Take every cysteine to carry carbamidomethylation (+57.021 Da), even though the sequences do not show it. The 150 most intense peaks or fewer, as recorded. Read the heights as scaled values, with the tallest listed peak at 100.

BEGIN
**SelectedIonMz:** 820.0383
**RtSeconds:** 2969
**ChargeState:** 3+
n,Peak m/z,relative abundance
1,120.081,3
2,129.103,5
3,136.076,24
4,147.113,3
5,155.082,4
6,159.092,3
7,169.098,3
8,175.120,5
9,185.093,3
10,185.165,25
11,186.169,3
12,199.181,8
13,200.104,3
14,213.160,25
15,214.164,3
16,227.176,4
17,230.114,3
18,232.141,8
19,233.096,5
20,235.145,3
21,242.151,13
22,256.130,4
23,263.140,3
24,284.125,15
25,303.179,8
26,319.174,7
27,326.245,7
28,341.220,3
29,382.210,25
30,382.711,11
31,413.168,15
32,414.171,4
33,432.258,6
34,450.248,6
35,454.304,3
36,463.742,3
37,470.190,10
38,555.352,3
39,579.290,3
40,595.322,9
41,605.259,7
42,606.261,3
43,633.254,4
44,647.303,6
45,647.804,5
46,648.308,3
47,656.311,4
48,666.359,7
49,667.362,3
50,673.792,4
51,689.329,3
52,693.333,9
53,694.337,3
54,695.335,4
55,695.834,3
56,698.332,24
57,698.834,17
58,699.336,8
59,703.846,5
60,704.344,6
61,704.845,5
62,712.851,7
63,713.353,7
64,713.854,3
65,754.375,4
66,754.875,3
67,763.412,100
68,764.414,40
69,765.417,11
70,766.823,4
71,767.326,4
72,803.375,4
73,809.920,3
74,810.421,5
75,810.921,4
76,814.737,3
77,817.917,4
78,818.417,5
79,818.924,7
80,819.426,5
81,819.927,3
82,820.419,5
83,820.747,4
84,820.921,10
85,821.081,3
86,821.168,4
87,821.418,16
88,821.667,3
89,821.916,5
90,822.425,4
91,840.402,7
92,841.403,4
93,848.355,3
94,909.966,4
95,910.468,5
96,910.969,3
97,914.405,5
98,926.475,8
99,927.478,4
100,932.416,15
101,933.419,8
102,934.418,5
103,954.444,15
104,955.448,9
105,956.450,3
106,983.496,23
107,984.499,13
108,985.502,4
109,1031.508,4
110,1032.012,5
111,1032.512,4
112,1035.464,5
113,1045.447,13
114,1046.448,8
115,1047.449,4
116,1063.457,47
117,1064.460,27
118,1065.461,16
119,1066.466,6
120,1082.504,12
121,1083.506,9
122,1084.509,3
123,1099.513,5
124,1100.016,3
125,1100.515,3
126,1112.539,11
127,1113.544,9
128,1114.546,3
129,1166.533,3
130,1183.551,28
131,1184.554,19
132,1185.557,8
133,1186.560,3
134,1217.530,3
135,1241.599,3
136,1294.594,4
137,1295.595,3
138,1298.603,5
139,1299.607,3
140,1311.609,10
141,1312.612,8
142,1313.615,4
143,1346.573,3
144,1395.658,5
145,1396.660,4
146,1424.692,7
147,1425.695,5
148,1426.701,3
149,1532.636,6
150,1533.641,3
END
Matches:
1. EMSGRLEEMPGEEGYPAYLGSR [0.99]
Mods: none; Chemical formula: C104H160N28O37S2; Theoretical neutral mass: 2457.0941 Da; Error: -0.4 ppm; Share of listed intensity explained: 55%; Bonds covered: 15 of 21; Observed mass: 2457.093 Da; Order not fixed by the main ion series: E1-M2, S3-E7, G20-S21
Peak assignments:
* 175.120 = y1
* 319.174 = y3
* 432.258 = y4
* 595.322 = y5
* 666.359 = y6
* 763.412 = y7
* 382.210 = y7 2+
* 926.475 = y8
* 463.742 = y8 2+
* 983.496 = y9
* 1112.539 = y10
* 1298.603 = y12
* 1395.658 = y13
* 698.332 = y13 2+
* 1099.513 = y20 2+
* 803.375 = b7
* 932.416 = b8
* 1063.457 = b9
* 1217.530 = b11
* 1346.573 = b12
* 673.792 = b12 2+
* 1532.636 = b14
* 766.823 = b14 2+
* 848.355 = b15 2+
* 689.329 = y13-H2O 2+
* 914.405 = b8-H2O
* 1045.447 = b9-H2O
* 233.096 = a2
* 1035.464 = a9
* 155.082 = internal PG
* 169.098 = internal PA
* 284.125 = internal PGE
* 413.168 = internal PGEE
* 470.190 = internal PGEEG
* 633.254 = internal PGEEGY
* 136.076 = Y immonium
* 382.711 = y7 2+ 13C
* 414.171 = internal PGEE 13C
* 667.362 = y6 13C
* 698.834 = y13 2+ 13C
* 699.336 = y13 2+ 13C2
* 764.414 = y7 13C
* 765.417 = y7 13C2
* 767.326 = b14 2+ 13C
* 927.478 = y8 13C
* 933.419 = b8 13C
* 934.418 = b8 13C2
* 984.499 = y9 13C
* 985.502 = y9 13C2
* 1046.448 = b9-H2O 13C
* 1047.449 = b9-H2O 13C2
* 1064.460 = b9 13C
* 1065.461 = b9 13C2
* 1066.466 = b9 13C3
* 1100.016 = y20 2+ 13C
* 1100.515 = y20 2+ 13C2
* 1113.544 = y10 13C
* 1114.546 = y10 13C2
* 1299.607 = y12 13C
* 1396.660 = y13 13C
* 1533.641 = b14 13C

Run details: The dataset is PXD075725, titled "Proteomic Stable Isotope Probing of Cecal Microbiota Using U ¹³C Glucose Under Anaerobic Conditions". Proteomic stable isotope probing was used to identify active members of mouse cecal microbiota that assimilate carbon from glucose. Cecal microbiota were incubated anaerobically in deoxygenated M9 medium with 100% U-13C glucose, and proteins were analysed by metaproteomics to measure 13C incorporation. The digest was prepared with trypsin. Mass spectrometer Orbitrap Fusion Lumos, fragmentation HCD.